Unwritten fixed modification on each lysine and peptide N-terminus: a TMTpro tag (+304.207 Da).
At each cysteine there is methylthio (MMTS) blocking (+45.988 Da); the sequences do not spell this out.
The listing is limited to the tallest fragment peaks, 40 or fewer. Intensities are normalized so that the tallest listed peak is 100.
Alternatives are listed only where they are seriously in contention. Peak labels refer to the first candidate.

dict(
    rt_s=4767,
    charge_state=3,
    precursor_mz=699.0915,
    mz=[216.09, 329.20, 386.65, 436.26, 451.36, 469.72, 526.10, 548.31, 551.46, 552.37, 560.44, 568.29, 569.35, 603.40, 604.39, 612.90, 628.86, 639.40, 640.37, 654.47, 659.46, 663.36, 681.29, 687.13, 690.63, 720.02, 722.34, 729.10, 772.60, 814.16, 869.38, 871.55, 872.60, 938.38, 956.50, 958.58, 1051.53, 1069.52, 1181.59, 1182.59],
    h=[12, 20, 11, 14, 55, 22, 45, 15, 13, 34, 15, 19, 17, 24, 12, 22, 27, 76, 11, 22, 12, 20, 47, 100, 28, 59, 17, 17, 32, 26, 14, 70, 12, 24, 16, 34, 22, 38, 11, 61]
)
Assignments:
451.36 y1+ +K
552.37 y2+ +T
639.40 y3+ +S
612.90 y9++
659.46 b3+ +LQI
871.55 b5+ +LV
436.26 b5++
958.58 b6+ +S
628.86 b9++ +PNS
729.10 b11++ +SL
560.44 y8-H2O++
663.36 b10-H2O++
720.02 b11-H2O++
814.16 b13-H2O++
772.60 b12++ or b4+
640.37 y3+ M+1
872.60 b5+ M+1
Proposed sequence: LQILVSPNSSLSTK 99%
Chemical formula: C81[13C]14H165N19[15N]4O28
Theoretical neutral mass: 2094.2546 Da
Precursor mass error: -0.9 ppm
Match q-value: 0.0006
Protein: Centrosomal protein of 192 kDa (CEP192, Q8TEP8)
Species: Homo sapiens
Precursor neutral mass: 2094.253 Da

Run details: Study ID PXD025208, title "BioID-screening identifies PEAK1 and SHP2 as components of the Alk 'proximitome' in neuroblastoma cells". Source species: Homo sapiens. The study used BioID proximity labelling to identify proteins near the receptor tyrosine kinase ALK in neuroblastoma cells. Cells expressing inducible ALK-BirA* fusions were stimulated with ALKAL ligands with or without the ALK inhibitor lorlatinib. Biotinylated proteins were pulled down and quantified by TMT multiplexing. The digestion used trypsin. Instrument: Orbitrap Fusion Lumos, CID. Fragments were measured at unit resolution, so match them within 0.5 m/z.